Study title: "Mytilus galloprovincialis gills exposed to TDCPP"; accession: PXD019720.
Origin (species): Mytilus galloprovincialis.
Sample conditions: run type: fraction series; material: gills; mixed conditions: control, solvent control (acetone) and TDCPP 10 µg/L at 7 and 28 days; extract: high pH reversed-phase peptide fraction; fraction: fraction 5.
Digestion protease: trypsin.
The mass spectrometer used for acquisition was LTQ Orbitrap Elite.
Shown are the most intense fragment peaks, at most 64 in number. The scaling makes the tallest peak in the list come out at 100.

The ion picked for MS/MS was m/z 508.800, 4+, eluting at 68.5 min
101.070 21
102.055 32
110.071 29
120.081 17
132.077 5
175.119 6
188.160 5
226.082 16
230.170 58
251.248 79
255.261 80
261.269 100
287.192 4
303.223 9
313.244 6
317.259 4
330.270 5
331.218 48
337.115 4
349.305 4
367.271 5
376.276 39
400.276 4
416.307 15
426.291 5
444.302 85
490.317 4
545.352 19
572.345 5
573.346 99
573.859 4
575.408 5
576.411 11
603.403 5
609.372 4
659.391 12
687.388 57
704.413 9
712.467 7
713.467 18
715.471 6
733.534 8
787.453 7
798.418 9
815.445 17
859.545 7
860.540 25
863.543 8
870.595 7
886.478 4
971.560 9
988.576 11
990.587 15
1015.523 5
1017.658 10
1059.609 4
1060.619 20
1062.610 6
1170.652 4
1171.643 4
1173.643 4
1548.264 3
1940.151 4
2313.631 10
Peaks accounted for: 101.070 = immonium Q | 102.055 = immonium E | 110.071 = immonium H | 120.081 = immonium F | 230.170 = intact tag | 303.223 = a1 | 331.218 = b1 | 367.271 = y2++ | 376.276 = y1 | 416.307 = a2 | 426.291 = b2-H2O | 444.302 = b2 | 545.352 = a3 | 573.346 = b3 | 573.859 = y5++ | 609.372 = y6++ | 659.391 = a4 | 687.388 = b4 | 733.534 = y2 | 787.453 = a5 | 798.418 = b5-NH3 | 815.445 = b5 | 870.595 = y3 | 886.478 = b6 | 1015.523 = b7 | 1017.658 = y4
Top hit: [TMT6plex]-TIENQAEFHK[TMT6plex]K[TMT6plex] (prob. 0.99)
Formula: C83[13C]12H153N20[15N]3O25
Monoisotopic mass: 2031.1722 Da
Bond coverage: 10 of 10
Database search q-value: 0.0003
Neutral mass: 2031.171 Da
Stretches of unproven order: none